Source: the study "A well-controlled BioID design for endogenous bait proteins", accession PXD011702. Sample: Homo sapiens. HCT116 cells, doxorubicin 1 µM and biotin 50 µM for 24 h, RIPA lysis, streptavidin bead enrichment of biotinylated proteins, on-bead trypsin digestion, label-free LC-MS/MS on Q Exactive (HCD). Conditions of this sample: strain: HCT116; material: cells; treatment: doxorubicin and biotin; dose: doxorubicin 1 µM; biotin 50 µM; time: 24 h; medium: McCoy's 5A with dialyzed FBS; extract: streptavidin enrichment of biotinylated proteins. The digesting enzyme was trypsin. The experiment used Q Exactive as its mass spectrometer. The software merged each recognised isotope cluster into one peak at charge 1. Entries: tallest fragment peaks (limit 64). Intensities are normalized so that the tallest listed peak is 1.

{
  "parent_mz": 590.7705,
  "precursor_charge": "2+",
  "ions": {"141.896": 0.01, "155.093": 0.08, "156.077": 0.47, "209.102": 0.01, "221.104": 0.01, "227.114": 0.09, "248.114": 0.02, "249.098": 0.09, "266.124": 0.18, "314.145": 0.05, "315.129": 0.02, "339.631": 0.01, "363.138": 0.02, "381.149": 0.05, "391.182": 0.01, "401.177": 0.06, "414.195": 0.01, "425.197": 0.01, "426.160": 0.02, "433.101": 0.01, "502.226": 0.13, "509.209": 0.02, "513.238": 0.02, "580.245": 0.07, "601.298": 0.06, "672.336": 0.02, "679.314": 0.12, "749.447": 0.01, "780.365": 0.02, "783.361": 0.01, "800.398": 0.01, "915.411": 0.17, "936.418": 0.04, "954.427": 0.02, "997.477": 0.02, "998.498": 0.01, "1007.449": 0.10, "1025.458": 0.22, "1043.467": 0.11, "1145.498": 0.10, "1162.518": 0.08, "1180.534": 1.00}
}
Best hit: HQDQAVTSSAH
Probability: 99%
Other contenders: n/a
Modified residues: none
Elemental formula: C47H73N17O19
Monoisotopic mass: 1179.5269 Da
Error: -0.4 ppm
Explained intensity: 90%
Source protein: Centrosomal protein of 170 kDa (CEP170, Q5SW79)
Protein positions: 419-429
Order not fixed by the main ion series: none
Labelled peaks: precursor 1180.534, y1 156.077, b10 1025.458, b2 266.124, y9 915.411, y5 502.226, b6 679.314, y10 1043.467, b10-18 1007.449, b2-17 249.098, y2 227.114, b5 580.245, y4 401.177, y6 601.298, b3 381.149, y3 314.145, b9-18 936.418, y7 672.336, b2-18 248.114, b9 954.427, b10^2 513.238, b3-18 363.138, b4 509.209, b7 780.365, int DQA 315.129, y8 800.398, y2-18 209.102, y8-17 783.361, int DQAV 414.195, b8-18^2 425.197